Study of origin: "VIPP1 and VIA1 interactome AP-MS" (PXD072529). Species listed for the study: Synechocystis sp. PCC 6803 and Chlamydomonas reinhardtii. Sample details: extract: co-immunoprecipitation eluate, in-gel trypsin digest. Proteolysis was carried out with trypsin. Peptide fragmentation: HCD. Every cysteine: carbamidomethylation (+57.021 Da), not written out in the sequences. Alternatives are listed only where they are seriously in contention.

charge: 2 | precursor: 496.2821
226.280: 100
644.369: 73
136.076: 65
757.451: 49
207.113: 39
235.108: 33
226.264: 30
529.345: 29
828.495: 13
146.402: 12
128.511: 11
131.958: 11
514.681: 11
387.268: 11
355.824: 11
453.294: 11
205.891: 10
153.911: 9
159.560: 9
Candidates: {"YAIDAAIVR": "confident"}
Modifications: none
Molecular formula: C45H74N12O13
Calculated mass: 990.5498 Da
Explained intensity: 58%
Bonds covered: 5 of 8
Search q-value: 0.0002
Organism: Chlamydomonas reinhardtii
Order taken from the database: I7-R9
Ions assigned: 387.268 = y3, 529.345 = y5, 644.369 = y6, 757.451 = y7, 828.495 = y8, 235.108 = b2, 207.113 = a2, 136.076 = imm Y